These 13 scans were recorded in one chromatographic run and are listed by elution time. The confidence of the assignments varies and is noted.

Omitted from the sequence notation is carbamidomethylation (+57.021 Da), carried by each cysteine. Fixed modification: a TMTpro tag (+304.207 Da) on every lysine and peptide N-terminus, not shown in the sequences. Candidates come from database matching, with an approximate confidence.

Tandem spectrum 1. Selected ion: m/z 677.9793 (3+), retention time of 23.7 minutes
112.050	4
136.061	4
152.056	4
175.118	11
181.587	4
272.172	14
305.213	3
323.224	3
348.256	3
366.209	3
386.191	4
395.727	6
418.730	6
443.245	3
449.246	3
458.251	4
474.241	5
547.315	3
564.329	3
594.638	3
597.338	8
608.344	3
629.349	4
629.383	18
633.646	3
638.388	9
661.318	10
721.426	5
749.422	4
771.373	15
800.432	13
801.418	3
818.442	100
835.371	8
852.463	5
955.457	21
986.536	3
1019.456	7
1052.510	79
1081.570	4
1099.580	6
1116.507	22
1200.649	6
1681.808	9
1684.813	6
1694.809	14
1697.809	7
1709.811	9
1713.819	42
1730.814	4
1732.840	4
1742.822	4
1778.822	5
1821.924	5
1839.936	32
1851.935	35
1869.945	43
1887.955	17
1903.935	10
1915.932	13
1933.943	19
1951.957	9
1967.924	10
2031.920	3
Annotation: 175.118 y1 +R; 835.371 y7; 1019.456 y9 +PS; 1116.507 y10 +P; 749.422 b4; 771.373 y7-64; 955.457 y9-64; 1052.510 y10-64; 366.209 b4-18(2+); 818.442 b5-98; 458.251 b6-98(2+); 1099.580 b8-98; 721.426 a4; 2031.920 precursor; 305.213 intact tag
Best hit: RNSSS[Phospho]PPSPSSM[Oxidation]NQR (confidence 0.75) or RNSS[Phospho]SPPSPSSM[Oxidation]NQR (confidence 0.10)
The site of the modification is ambiguous.
Taxon: Mus musculus | Observed mass: 2030.916 Da

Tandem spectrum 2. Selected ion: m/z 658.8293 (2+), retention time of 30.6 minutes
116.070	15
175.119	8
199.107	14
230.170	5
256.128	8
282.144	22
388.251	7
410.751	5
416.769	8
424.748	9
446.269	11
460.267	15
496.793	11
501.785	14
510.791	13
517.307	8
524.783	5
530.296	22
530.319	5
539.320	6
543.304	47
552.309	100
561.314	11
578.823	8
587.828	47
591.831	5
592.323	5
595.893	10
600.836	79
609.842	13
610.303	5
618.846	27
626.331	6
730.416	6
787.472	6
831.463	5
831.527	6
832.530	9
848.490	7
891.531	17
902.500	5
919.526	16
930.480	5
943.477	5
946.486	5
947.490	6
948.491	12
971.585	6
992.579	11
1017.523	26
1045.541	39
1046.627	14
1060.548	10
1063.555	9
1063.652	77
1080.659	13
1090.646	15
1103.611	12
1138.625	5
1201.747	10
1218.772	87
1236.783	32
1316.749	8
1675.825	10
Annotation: 116.070 y1 +P; 848.490 b5; 424.748 b5(2+); 919.526 b6 +A; 460.267 b6(2+); 510.791 b7(2+) +T; 199.107 y2-98; 730.416 b4-17; 831.463 b5-17; 902.500 b6-17; 501.785 b7-18(2+); 1103.611 b8-98; 552.309 b8-98(2+); 891.531 a6; 609.842 precursor-98(2+)
Best hit: RTNATATT[Phospho]P (confidence 0.90) or RTNATAT[Phospho]TP (confidence 0.10)
The site of the modification is ambiguous.
Modifications: phosphorylation on T8 | Monoisotopic mass: 1315.6458 Da | Intensity explained: 24% | Backbone bonds with an ion: 4 of 8 | Taxon: Mus musculus | Observed mass: 1315.644 Da

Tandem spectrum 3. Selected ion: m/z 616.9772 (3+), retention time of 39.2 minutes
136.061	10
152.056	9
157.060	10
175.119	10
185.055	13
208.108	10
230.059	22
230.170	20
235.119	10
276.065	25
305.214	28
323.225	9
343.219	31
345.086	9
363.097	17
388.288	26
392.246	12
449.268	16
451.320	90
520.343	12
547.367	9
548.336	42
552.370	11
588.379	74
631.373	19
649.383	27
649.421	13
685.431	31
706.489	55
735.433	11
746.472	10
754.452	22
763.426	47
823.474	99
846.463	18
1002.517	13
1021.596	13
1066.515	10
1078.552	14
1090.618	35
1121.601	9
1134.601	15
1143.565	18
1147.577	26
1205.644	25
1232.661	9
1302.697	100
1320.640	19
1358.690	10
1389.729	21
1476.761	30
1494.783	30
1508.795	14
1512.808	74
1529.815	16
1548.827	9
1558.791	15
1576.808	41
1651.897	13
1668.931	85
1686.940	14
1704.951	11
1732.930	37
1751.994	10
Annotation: 451.320 y1 +K; 588.379 y2 +H; 685.431 y3 +P; 343.219 y3(2+); 392.246 b1 +S; 449.268 b2 +G; 548.336 b3 +V; 649.383 b4 +T; 763.426 b5 +N; 754.452 y4-98; 631.373 b4-18; 846.463 b6-64; 1066.515 b8-98; 520.343 a3; 735.433 a5; 305.214 intact tag
Best hit: SGVTNM[Oxidation]SS[Phospho]PHK (confidence 0.95) or SGVTNM[Oxidation]S[Phospho]SPHK (confidence 0.05)
The site of the modification is ambiguous.
Modifications: oxidation on M6 and phosphorylation on S8 | Monoisotopic mass: 1847.9098 Da | Intensity explained: 30% | Backbone bonds with an ion: 8 of 10 | Taxon: Mus musculus | Observed mass: 1847.910 Da

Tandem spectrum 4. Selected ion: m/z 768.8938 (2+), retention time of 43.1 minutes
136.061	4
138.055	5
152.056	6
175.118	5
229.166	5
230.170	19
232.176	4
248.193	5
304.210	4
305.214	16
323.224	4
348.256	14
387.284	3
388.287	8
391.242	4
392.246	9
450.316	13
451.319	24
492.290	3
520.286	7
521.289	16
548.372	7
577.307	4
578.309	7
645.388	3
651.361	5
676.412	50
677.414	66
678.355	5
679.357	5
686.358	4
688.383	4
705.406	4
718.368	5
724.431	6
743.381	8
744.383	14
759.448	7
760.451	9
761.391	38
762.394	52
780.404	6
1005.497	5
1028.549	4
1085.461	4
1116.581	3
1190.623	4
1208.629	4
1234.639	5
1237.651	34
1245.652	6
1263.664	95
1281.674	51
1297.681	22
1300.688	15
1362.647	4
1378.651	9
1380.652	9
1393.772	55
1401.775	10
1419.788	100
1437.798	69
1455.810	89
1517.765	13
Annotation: 451.319 y1 +K; 677.414 y3 +PE; 392.246 b1 +S; 521.289 b2 +E; 578.309 b3 +G; 679.357 b4 +T; 760.451 y4-98; 762.394 b5-98; 651.361 a4; 305.214 intact tag
Best hit: SEGTT[Phospho]PEK (confidence 0.99)
Modifications: phosphorylation on T5 | Monoisotopic mass: 1535.7729 Da | Intensity explained: 19% | Backbone bonds with an ion: 6 of 7 | Taxon: Mus musculus | Observed mass: 1535.773 Da

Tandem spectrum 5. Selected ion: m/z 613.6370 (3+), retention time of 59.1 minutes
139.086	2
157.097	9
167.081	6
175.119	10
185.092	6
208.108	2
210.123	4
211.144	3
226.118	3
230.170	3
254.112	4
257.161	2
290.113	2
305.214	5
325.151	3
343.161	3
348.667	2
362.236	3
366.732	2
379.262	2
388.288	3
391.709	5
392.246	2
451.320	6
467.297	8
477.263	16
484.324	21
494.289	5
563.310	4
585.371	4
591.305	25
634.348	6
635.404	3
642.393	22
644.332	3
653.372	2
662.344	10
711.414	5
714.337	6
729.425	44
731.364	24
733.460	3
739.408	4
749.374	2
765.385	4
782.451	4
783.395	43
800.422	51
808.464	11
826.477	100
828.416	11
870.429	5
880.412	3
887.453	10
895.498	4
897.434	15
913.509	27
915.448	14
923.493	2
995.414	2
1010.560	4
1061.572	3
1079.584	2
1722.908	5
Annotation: 175.119 y1 +R; 484.324 y4 +PLV; 585.371 y5 +T; 642.393 y6 +G; 729.425 y7 +S; 826.477 y8 +P; 913.509 y9 +S; 1010.560 y10 +P; 362.236 b1 +G; 477.263 b2 +D; 591.305 b3 +N; 662.344 b4 +A; 257.161 y2-17; 467.297 y4-17; 711.414 y7-18; 808.464 y8-18; 895.498 y9-18; 1079.584 y11-98; 644.332 b4-18; 731.364 b5-98; 828.416 b6-98; 915.448 b7-98; 995.414 b7-18; 563.310 a3; 634.348 a4; 157.097 int. PS-28; 167.081 int. PS-18; 185.092 int. PS; 211.144 int. PL; 343.161 int. PSGT; 305.214 intact tag
Best hit: GDNAS[Phospho]PSPSGTPLVR (confidence 0.99)
Modifications: phosphorylation on S5 | Monoisotopic mass: 1837.8896 Da | Intensity explained: 66% | Backbone bonds with an ion: 12 of 14 | Observed mass: 1837.889 Da

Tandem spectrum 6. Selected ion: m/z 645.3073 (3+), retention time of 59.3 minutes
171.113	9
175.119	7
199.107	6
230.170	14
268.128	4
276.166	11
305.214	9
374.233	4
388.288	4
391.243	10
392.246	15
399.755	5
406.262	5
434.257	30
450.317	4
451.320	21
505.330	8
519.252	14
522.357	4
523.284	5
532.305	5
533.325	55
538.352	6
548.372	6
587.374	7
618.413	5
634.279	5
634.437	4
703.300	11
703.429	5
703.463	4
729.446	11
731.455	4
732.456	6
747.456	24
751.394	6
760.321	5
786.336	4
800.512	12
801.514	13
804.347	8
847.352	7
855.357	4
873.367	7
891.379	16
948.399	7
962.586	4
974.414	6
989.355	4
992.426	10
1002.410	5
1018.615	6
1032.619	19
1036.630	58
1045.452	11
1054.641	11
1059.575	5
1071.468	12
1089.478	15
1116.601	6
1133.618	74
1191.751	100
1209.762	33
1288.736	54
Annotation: 175.119 y1 +R; 276.166 y2 +T; 519.252 y4 +NE; 634.279 y5 +D; 989.355 y8 +STS[Phospho]; 434.257 b1 +E; 533.325 b2 +V; 747.456 b4 +LT; 703.300 y6-98; 804.347 y7-98; 891.379 y8-98; 992.426 y9-98; 1089.478 y10-98; 729.446 b4-18; 406.262 a1; 505.330 a2; 618.413 a3; 305.214 intact tag
Best hit: EVLTPTSTS[Phospho]DNETR (confidence 0.85) or EVLTPTST[Phospho]SDNETR (confidence 0.10)
The site of the modification is ambiguous.
Modifications: phosphorylation on S9 | Monoisotopic mass: 1932.9002 Da | Intensity explained: 28% | Backbone bonds with an ion: 8 of 13 | Taxon: Mus musculus | Observed mass: 1932.900 Da

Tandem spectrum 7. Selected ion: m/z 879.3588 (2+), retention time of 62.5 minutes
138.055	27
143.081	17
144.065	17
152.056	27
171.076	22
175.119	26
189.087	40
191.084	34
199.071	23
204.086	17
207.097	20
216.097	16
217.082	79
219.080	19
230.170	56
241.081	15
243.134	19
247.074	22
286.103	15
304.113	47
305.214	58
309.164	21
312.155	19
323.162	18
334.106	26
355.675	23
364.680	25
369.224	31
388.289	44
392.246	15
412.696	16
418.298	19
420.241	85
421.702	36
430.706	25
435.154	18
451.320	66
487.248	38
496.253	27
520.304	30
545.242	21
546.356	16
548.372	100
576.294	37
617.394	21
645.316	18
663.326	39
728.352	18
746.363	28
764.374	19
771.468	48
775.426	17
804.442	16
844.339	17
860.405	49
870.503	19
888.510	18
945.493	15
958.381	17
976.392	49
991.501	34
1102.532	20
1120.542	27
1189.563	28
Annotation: 207.097 y2 +TS; 420.241 b1 +D; 976.392 b6; 189.087 y2-18; 304.113 y3-18; 435.154 y4-18; 576.294 b3-98; 663.326 b4-98; 764.374 b5-98; 844.339 b5-18; 958.381 b6-18; 991.501 b7-98; 1120.542 b8-98; 392.246 a1; 334.106 int. SMD; 305.214 intact tag
Best hit: DSS[Phospho]STNLESMDTS (confidence 0.65) or DS[Phospho]SSTNLESMDTS (confidence 0.25) or DSSS[Phospho]TNLESMDTS (confidence 0.10)
The site of the modification is ambiguous.
Taxon: Mus musculus | Observed mass: 1756.703 Da

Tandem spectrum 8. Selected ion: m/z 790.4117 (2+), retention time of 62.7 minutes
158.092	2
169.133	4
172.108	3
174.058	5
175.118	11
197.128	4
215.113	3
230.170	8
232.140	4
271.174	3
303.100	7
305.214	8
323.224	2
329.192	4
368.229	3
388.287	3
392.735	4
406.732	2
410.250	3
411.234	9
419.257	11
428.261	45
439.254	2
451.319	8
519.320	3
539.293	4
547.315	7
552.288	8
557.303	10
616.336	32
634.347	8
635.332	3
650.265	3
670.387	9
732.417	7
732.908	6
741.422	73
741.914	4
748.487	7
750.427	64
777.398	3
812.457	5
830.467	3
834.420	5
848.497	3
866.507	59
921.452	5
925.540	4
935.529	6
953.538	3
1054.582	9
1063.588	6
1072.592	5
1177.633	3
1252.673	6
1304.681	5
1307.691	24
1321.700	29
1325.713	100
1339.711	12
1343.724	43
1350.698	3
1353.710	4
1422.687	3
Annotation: 175.118 y1 +R; 232.140 y2 +G; 428.261 y4 +PV; 557.303 y5 +E; 670.387 y6 +L; 866.507 y8 +PV; 419.257 b1 +N; 547.315 b2 +Q; 158.092 y1-17; 215.113 y2-17; 410.250 y4-18; 411.234 y4-17; 539.293 y5-18; 848.497 y8-18; 935.529 y9-98; 1063.588 y10-98; 616.336 b3-98; 812.457 b5-98; 925.540 b6-98; 1054.582 b7-98; 519.320 a2; 741.422 precursor-98(2+); 169.133 int. PV-28; 197.128 int. PV; 439.254 int. PVLE; 305.214 intact tag
Best hit: NQS[Phospho]PVLEPVGR (confidence 0.99)
Modifications: phosphorylation on S3 | Monoisotopic mass: 1578.8092 Da | Intensity explained: 45% | Backbone bonds with an ion: 8 of 10 | Taxon: Mus musculus | Observed mass: 1578.809 Da

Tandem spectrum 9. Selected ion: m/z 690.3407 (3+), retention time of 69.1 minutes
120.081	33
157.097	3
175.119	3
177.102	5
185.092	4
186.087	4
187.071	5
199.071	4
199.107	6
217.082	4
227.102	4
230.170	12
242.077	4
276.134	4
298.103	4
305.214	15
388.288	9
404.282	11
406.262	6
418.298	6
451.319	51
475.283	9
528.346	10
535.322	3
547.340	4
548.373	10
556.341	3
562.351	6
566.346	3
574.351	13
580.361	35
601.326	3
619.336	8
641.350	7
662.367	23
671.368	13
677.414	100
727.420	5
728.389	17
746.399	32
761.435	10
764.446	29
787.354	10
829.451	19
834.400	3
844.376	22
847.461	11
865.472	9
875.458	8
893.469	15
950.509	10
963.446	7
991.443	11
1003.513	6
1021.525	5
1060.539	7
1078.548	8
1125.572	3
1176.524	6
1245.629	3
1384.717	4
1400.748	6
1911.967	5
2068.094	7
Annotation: 451.319 y1 +K; 580.361 y2 +E; 677.414 y3 +P; 764.446 y4 +S; 950.509 y6 +GE; 406.262 b1 +T; 787.354 b4 +S[Phospho]VD; 844.376 b5 +G; 991.443 b6 +F; 1176.524 b8 +QG; 562.351 y2-18; 475.283 b2-98; 574.351 b3-98; 746.399 b5-98; 893.469 b6-98; 1021.525 b7-98; 963.446 a6; 157.097 int. SP-28; 185.092 int. SP; 186.087 int. QG; 187.071 int. GE; 199.071 int. ES-18; 199.107 int. PE-28; 217.082 int. ES; 227.102 int. PE; 276.134 int. FQ; 120.081 imm. F; 305.214 intact tag
Best hit: TS[Phospho]VDGFQGESPEK (confidence 0.98)
Modifications: phosphorylation on S2 | Monoisotopic mass: 2068.0011 Da | Intensity explained: 62% | Backbone bonds with an ion: 10 of 12 | Taxon: Mus musculus | Observed mass: 2068.000 Da

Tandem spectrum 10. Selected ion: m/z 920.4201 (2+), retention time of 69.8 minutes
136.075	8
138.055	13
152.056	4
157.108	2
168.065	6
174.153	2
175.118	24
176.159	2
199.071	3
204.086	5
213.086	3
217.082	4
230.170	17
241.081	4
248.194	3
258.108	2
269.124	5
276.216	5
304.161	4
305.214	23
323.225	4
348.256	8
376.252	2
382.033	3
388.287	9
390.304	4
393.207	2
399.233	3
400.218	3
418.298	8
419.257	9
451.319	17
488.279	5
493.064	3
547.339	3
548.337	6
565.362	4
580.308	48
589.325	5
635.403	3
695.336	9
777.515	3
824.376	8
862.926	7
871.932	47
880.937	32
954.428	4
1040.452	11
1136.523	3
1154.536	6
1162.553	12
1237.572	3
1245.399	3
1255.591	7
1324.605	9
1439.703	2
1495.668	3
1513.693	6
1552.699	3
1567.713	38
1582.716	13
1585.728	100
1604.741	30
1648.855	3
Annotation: 175.118 y1 +R; 304.161 y2 +E; 580.308 y4 +YI; 695.336 y5 +D; 824.376 y6 +E; 1040.452 y8 +SE; 419.257 b1 +N; 157.108 y1-18; 399.233 y3-18; 400.218 y3-17; 488.279 b2-98; 589.325 b3-98; 1162.553 b8-98; 136.075 imm. Y; 305.214 intact tag
Best hit: NS[Phospho]TLSEEDYIER (confidence 0.85) or NST[Phospho]LSEEDYIER (confidence 0.15)
The site of the modification is ambiguous.
Modifications: phosphorylation on S2 | Monoisotopic mass: 1838.8260 Da | Intensity explained: 27% | Backbone bonds with an ion: 7 of 11 | Taxon: Mus musculus | Observed mass: 1838.826 Da

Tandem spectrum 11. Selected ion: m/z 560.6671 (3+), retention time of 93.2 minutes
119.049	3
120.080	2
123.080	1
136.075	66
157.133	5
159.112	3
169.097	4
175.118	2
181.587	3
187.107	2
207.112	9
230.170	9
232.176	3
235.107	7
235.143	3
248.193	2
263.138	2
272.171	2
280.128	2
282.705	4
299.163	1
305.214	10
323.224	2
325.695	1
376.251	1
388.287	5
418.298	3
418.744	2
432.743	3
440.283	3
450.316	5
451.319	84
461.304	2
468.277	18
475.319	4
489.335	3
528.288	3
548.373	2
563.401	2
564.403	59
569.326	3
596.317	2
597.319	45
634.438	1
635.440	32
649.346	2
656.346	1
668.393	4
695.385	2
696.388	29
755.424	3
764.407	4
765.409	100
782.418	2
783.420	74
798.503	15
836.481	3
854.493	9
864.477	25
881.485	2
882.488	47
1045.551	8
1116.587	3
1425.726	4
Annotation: 451.319 y1 +K; 564.403 y2 +L; 282.705 y2(2+); 635.440 y3 +A; 798.503 y4 +Y; 468.277 b1 +Y; 597.319 b2 +E; 696.388 b3 +V; 783.420 b4 +S; 882.488 b5 +V; 1045.551 b6 +Y; 1116.587 b7 +A; 765.409 b4-18; 864.477 b5-18; 440.283 a1; 569.326 a2; 668.393 a3; 755.424 a4; 854.493 a5; 159.112 int. VS-28; 169.097 int. VS-18; 187.107 int. VS; 207.112 int. YA-28; 235.107 int. YA; 235.143 int. VY-28; 263.138 int. VY; 136.075 imm. Y; 305.214 intact tag
Best hit: YEVSVYALK (confidence 0.99)
Modifications: only the fixed ones | Monoisotopic mass: 1678.9791 Da | Intensity explained: 88% | Backbone bonds with an ion: 8 of 8 | Taxon: Mus musculus | Observed mass: 1678.979 Da

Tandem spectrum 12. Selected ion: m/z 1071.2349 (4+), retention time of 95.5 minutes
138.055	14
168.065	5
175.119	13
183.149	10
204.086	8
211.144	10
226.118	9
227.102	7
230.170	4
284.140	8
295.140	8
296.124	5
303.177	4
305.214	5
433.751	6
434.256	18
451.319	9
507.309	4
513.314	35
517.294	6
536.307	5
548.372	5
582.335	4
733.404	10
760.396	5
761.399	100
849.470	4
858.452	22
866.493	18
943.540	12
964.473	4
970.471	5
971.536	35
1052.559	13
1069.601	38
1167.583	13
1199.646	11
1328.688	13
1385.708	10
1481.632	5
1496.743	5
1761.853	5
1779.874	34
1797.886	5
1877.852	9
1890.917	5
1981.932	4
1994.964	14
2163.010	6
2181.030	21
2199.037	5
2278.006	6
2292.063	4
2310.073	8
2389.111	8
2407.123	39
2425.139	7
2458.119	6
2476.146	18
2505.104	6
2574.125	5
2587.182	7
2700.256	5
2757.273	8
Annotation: 175.119 y1 +R; 303.177 y2 +Q; 513.314 y4 +PL; 964.473 y7 +QRS[Phospho]; 1481.632 y12; 1877.852 y15 +PWL; 2505.104 y21; 434.256 b1 +E; 761.399 b4 +TPE; 858.452 b5 +P; 971.536 b6 +L; 1199.646 b8 +VE; 1328.688 b9 +E; 1385.708 b10 +G; 582.335 y5-98; 866.493 y7-98; 433.751 y7-98(2+); 1052.559 y9-98; 1167.583 y10-98; 1496.743 y13-98; 1779.874 y15-98; 1994.964 y17-98; 2181.030 y19-98; 2310.073 y20-98; 2407.123 y21-98; 2574.125 y22-98; 517.294 b2-18; 507.309 a2; 733.404 a4; 943.540 a6; 183.149 int. PL-28; 211.144 int. PL; 226.118 int. PQ; 227.102 int. PE; 284.140 int. PW; 536.307 int. PEPLV; 305.214 intact tag
Best hit: ETPEPLVEEGPQS[Phospho]PEGESQPWLTDDADQRS[Phospho]PLQR (confidence 0.99)
Modifications: phosphorylation on S13 and phosphorylation on S30 | Monoisotopic mass: 4280.9113 Da | Intensity explained: 72% | Backbone bonds with an ion: 14 of 33 | Taxon: Mus musculus | Observed mass: 4280.910 Da

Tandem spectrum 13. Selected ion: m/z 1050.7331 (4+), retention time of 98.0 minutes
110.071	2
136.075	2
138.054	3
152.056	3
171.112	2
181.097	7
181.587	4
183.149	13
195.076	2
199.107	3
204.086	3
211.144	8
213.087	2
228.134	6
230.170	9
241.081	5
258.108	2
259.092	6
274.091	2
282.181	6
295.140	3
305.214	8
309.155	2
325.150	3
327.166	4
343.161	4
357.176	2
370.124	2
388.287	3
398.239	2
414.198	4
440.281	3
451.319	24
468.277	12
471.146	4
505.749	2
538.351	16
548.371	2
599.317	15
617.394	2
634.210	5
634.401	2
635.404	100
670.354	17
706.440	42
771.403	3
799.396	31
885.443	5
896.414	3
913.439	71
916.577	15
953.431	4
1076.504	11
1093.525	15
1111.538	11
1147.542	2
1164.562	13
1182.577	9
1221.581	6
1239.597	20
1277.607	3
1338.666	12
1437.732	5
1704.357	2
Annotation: 451.319 y1 +K; 538.351 y2 +S; 635.404 y3 +P; 706.440 y4 +A; 916.577 y6 +PI; 468.277 b1 +Y; 599.317 b2 +M; 670.354 b3 +A; 799.396 b4 +E; 913.439 b5 +N; 1111.538 b7 +PT; 1182.577 b8 +A; 1239.597 b9 +G; 1338.666 b10 +V; 1437.732 b11 +V; 617.394 y3-18; 896.414 b5-17; 1093.525 b7-18; 1164.562 b8-18; 1221.581 b9-18; 440.281 a1; 771.403 a4; 885.443 a5; 171.112 int. PT-28; 181.097 int. PT-18; 183.149 int. PI-28; 199.107 int. PT; 211.144 int. PI; 228.134 int. VQ; 241.081 int. EE-18; 258.108 int. QE; 259.092 int. EE; 282.181 int. PIA; 327.166 int. PTAG; 343.161 int. DNL; 357.176 int. VQE; 136.075 imm. Y; 305.214 intact tag
Best hit: YMAENPTAGVVQEEEEDNLEYDS[Phospho]DGNPIAPSK (confidence 0.65) or YMAENPTAGVVQEEEEDNLEY[Phospho]DSDGNPIAPSK (confidence 0.25)
The site of the modification is ambiguous.
Taxon: Mus musculus | Observed mass: 4198.903 Da

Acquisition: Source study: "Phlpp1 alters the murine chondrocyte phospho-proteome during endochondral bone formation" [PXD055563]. Sample: Mus musculus. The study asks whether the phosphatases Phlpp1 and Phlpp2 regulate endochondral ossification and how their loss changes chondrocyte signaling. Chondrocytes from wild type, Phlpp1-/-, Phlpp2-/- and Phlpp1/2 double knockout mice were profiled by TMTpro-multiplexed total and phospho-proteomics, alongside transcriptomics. Proteolysis was carried out with trypsin. Mass spectrometer: Orbitrap Fusion Lumos.